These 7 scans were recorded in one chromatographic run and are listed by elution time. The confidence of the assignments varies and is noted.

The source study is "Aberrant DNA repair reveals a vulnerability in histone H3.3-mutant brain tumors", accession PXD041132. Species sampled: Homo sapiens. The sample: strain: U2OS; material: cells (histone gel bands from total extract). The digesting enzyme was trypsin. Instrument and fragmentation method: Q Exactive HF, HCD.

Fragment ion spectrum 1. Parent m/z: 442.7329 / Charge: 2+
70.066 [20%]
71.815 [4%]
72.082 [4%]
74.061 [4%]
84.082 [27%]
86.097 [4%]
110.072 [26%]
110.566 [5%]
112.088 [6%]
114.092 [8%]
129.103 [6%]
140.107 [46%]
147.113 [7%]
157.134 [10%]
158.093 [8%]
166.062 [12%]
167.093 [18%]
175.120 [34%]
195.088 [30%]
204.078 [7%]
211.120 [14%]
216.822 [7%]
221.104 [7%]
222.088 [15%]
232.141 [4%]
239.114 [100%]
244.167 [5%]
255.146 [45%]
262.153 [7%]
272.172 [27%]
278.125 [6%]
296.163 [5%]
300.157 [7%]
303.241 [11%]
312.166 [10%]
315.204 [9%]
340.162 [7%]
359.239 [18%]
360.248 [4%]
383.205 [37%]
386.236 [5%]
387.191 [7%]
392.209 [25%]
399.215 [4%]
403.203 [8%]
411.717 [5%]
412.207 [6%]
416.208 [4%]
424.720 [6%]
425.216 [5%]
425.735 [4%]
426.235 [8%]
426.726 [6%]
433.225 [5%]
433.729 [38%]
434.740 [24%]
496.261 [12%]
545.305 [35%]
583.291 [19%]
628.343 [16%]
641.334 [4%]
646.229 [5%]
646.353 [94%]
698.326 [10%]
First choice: THTGEK(prop)R
Probability correct: 0.90
Other possibilities: n/a
Modified residues: propionylation on K6 | Observed mass: 883.451 Da
Annotation: 239.114 is b2; 646.353 is y5; 433.729 is parent-H2O++; 383.205 is y6-H2O++; 545.305 is y4; 175.120 is y1; 110.072 is imm(H); 392.209 is y6++; 359.239 is y2; 628.343 is y5-H2O; 211.120 is a2; 312.166 is a3; 158.093 is y1-NH3; 340.162 is b3; 221.104 is b2-H2O; 112.088 is imm(R-NH3); 74.061 is a1

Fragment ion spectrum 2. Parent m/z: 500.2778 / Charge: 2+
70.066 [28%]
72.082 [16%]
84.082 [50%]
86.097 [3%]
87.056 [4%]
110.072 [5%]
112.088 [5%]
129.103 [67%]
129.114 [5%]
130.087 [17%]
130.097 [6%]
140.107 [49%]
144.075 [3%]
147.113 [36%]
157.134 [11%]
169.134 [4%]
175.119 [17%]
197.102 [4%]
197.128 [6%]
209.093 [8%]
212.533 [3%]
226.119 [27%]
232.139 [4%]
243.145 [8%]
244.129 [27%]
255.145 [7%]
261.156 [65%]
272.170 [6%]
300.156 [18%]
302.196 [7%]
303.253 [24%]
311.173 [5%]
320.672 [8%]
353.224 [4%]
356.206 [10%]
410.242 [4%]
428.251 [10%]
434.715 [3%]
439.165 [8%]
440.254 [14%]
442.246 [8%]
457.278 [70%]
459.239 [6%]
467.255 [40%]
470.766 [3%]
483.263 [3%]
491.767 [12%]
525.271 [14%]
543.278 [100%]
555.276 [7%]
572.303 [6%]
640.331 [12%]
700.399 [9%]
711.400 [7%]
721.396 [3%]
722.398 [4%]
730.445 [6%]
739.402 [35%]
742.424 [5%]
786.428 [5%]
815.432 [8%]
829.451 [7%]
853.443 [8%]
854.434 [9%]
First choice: K(prop)DKDPVNK
Probability correct: 0.55
Other possibilities: (prop)-KDKDPVNK 0.35
The doubt is over which residue is modified.
Protein: Small ribosomal subunit protein eS25 (RPS25, P62851) | Observed mass: 998.541 Da
Annotation for the first candidate: 543.278 is b4; 457.278 is y4; 129.103 is y1-H2O; 261.156 is y2; 84.082 is imm(K-NH3); 147.113 is y1; 739.402 is b6; 70.066 is imm(P); 244.129 is y2-NH3; 300.156 is b2; 130.087 is y1-NH3; 72.082 is imm(V); 440.254 is y4-NH3; 525.271 is b4-H2O; 491.767 is parent-NH3++; 640.331 is b5; 157.134 is a1; 428.251 is b3; 700.399 is y6; 853.443 is b7; 243.145 is y2-H2O; 320.672 is b5++; 815.432 is y7; 555.276 is y5-NH3; 197.128 is int(PV); 572.303 is y5; 311.173 is int(PVN); 87.056 is imm(N); 410.242 is b3-H2O; 169.134 is int(PV-CO); 721.396 is b6-H2O

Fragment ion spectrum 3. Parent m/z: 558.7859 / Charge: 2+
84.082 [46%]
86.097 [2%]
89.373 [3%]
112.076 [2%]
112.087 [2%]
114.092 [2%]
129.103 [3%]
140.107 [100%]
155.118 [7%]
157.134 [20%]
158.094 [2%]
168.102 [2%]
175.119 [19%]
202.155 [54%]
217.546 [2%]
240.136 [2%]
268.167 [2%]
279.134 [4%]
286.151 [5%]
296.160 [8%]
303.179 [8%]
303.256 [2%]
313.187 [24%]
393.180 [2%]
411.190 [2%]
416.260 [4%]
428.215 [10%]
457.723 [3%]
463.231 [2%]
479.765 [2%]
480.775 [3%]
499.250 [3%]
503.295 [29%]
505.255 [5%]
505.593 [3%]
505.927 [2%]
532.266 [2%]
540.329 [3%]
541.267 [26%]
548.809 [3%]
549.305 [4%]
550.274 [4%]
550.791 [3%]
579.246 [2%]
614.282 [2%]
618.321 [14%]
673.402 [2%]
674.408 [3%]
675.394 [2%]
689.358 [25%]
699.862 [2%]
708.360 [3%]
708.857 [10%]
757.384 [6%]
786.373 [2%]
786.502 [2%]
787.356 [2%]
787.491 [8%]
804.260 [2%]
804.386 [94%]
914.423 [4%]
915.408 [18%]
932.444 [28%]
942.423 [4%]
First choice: K(prop)QDADSLQR
Probability correct: 0.85
Other possibilities: n/a
Modified residues: propionylation on K1 | Protein: Farnesyl pyrophosphate synthase (FDPS, P14324) | Observed mass: 1115.557 Da
Annotation: 804.386 is y7; 503.295 is y4; 932.444 is y8; 689.358 is y6; 313.187 is b2; 157.134 is a1; 175.119 is y1; 618.321 is y5; 428.215 is b3; 296.160 is b2-NH3; 303.179 is y2; 286.151 is y2-NH3; 550.274 is parent-NH3++; 416.260 is y3; 457.723 is y8-H2O++; 499.250 is b4; 86.097 is imm(L/I); 787.356 is y7-NH3; 786.373 is y7-H2O; 112.087 is imm(R-NH3); 158.094 is y1-NH3; 614.282 is b5; 411.190 is b3-NH3

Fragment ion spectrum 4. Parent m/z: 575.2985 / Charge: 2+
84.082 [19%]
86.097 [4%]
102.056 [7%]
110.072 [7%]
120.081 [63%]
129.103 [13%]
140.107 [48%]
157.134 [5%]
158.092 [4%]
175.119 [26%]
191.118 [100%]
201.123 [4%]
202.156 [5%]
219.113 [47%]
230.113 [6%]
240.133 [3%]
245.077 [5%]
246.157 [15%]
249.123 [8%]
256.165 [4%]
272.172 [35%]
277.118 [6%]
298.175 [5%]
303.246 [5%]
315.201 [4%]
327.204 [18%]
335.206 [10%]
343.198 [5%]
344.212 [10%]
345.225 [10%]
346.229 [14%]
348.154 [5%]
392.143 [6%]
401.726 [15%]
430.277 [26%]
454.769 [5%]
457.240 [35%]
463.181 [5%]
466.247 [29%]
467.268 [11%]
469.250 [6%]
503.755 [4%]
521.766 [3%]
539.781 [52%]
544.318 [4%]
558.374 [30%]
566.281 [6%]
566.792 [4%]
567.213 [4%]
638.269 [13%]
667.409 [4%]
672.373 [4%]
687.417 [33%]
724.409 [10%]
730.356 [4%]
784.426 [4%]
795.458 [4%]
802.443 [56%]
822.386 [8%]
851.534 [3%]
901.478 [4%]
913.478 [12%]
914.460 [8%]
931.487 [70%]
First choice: AFEDEKK(prop)AR
Probability correct: 0.85
Other possibilities: n/a
Modified residues: propionylation on K7 | Protein: Proliferation-associated protein 2G4 (PA2G4, Q9UQ80) | Observed mass: 1148.582 Da
Annotation: 191.118 is a2; 931.487 is y7; 120.081 is imm(F); 802.443 is y6; 539.781 is y8++; 219.113 is b2; 457.240 is y7-H2O++; 687.417 is y5; 558.374 is y4; 466.247 is y7++; 175.119 is y1; 430.277 is y3; 84.082 is imm(K-NH3); 246.157 is y2; 401.726 is y6++; 913.478 is y7-H2O; 344.212 is y5++; 335.206 is y5-H2O++; 914.460 is y7-NH3; 249.123 is int(FE-CO); 102.056 is imm(E); 392.143 is int(FED); 277.118 is int(FE); 348.154 is b3; 245.077 is int(ED); 463.181 is b4; 256.165 is int(K(prop)A); 784.426 is y6-H2O; 158.092 is y1-NH3; 566.792 is parent-NH3++

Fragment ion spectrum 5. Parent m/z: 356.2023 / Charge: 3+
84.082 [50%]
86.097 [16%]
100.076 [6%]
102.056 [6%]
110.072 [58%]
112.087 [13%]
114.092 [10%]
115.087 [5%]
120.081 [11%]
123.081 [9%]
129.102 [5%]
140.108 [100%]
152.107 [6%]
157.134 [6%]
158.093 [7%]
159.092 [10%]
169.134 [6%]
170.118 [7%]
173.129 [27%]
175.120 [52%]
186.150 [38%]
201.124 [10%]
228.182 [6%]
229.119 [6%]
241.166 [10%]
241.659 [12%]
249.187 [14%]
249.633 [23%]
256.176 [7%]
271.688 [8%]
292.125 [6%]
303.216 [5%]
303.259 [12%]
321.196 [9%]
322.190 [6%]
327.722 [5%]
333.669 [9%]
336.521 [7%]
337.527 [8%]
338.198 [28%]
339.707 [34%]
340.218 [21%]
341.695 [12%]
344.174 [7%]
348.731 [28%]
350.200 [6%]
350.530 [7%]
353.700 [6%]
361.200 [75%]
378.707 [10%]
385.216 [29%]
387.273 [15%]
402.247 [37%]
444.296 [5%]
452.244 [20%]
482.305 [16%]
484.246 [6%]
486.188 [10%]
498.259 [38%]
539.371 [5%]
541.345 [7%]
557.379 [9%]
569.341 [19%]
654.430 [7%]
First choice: RVEK(prop)HWR
Probability correct: 0.90
Other possibilities: n/a
Modified residues: propionylation on K4 | Observed mass: 1065.585 Da
Annotation: 361.200 is y2; 110.072 is imm(H); 175.120 is y1; 498.259 is y3; 385.216 is b3; 249.633 is y3++; 569.341 is b4; 112.087 is imm(R-NH3); 341.695 is y4++; 159.092 is imm(W); 158.093 is y1-NH3; 350.530 is parent-NH3+++; 344.174 is y2-NH3; 256.176 is b2; 541.345 is a4; 353.700 is b5++; 350.200 is parent-H2O+++; 102.056 is imm(E); 228.182 is a2

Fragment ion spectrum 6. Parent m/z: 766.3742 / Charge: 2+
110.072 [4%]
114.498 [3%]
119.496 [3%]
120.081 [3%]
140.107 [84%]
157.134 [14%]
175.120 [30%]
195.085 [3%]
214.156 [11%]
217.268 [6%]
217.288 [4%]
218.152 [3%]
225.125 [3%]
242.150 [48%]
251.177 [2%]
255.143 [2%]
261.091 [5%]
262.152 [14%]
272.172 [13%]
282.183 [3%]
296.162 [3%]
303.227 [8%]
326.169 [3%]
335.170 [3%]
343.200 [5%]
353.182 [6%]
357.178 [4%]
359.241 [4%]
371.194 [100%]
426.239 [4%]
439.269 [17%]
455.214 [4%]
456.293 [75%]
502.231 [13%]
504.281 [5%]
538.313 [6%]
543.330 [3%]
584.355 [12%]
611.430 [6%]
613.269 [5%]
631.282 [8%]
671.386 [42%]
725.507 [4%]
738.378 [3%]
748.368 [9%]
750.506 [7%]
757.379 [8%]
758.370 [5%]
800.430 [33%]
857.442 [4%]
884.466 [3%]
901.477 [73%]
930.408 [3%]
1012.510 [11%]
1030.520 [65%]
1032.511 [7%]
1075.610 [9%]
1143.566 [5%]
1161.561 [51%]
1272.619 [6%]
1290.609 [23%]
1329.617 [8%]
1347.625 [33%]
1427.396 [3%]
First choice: K(prop)GEMETESQPK(prop)R
Probability correct: 0.85
Other possibilities: n/a
Modified residues: propionylation on K1 and propionylation on K11 | Protein: PABIR family member 2 (PABIR2, Q7Z309) | Observed mass: 1530.734 Da
Annotation: 371.194 is b3; 456.293 is y3; 901.477 is y7; 1030.520 is y8; 1161.561 is y9; 242.150 is b2; 671.386 is y5; 1347.625 is y11; 800.430 is y6; 175.120 is y1; 1290.609 is y10; 439.269 is y3-NH3; 157.134 is a1; 502.231 is b4; 584.355 is y4; 1012.510 is y8-H2O; 214.156 is a2; 757.379 is parent-H2O++; 1329.617 is y11-H2O; 631.282 is b5; 353.182 is b3-H2O; 343.200 is a3; 261.091 is int(EM); 613.269 is b5-H2O; 359.241 is y2; 282.183 is int(PK(prop)); 225.125 is b2-NH3

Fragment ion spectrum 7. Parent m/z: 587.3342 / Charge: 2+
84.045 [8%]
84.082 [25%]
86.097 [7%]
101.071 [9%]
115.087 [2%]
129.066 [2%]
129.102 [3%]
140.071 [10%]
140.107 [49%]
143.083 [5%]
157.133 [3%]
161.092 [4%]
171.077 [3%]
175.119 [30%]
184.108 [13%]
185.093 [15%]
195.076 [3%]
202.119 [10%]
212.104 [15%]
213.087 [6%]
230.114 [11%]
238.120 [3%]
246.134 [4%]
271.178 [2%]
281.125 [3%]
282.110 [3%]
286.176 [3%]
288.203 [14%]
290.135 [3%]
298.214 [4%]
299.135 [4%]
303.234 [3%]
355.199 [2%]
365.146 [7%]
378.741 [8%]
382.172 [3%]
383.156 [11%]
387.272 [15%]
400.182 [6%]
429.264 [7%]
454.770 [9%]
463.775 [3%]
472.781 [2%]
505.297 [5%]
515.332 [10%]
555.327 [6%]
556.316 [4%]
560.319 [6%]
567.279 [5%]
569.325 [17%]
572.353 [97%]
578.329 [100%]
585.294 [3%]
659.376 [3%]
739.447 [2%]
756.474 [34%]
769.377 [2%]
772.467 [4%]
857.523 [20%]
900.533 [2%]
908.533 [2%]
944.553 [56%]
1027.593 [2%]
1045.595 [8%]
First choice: QTSTK(prop)GQVLR
Probability correct: 0.90
Other possibilities: n/a
Modified residues: propionylation on K5 | Protein: MKI67 FHA domain-interacting nucleolar phosphoprotein (NIFK, Q9BYG3) | Observed mass: 1172.654 Da
Annotation: 578.329 is parent-H2O++; 572.353 is y5; 944.553 is y8; 756.474 is y6; 175.119 is y1; 857.523 is y7; 212.104 is b2-H2O; 387.272 is y3; 288.203 is y2; 230.114 is b2; 202.119 is a2; 515.332 is y4; 101.071 is a1; 84.045 is imm(Q-NH3); 1045.595 is y9; 378.741 is y6++; 429.264 is y7++; 86.097 is imm(L/I); 555.327 is y5-NH3; 213.087 is b2-NH3; 400.182 is b4-H2O; 299.135 is b3-H2O; 290.135 is int(TST); 286.176 is int(TK(prop)); 585.294 is b5-NH3; 463.775 is y8-H2O++; 1027.593 is y9-H2O; 271.178 is y2-NH3; 739.447 is y6-NH3; 472.781 is y8++